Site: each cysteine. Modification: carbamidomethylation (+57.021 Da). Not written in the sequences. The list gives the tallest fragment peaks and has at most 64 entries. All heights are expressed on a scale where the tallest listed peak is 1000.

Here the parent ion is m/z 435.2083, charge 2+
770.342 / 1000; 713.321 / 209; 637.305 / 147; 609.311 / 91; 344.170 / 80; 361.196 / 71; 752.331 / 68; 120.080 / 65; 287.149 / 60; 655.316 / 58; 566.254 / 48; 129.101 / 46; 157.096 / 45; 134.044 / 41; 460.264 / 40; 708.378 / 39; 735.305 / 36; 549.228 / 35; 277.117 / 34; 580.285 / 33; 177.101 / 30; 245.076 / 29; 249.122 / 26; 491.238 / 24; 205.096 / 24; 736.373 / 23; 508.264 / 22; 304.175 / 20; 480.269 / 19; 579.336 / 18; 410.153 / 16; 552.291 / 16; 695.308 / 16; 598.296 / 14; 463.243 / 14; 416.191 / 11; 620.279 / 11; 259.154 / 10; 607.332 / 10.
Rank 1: VGFRFED
Confidence: 99%
Elemental formula: C40H56N10O12 | Precursor error: -6.7 ppm | Matched intensity: 77% | Bonds covered: 6 of 6 | Cleavage: one end was not made by the enzyme
Fragment assignments: 770.342 -> y6, 713.321 -> y5, 361.196 -> GFR internal, 752.331 -> y6-H2O, 120.080 -> Imm-F, 566.254 -> y4, 129.101 -> a2, 157.096 -> b2, 134.044 -> y1, 460.264 -> b4, 708.378 -> a6, 549.228 -> y4-NH3, 277.117 -> FE internal, 580.285 -> FRFE internal, 177.101 -> GF-CO internal, 245.076 -> y2-H2O, 249.122 -> FE-CO internal, 205.096 -> GF internal, 736.373 -> b6, 508.264 -> GFRF internal, 304.175 -> FR internal, 579.336 -> a5, 410.153 -> y3, 695.308 -> y5-H2O, 607.332 -> b5

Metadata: Digest: trypsin. Instrument: Orbitrap Fusion Lumos (fragmentation by HCD).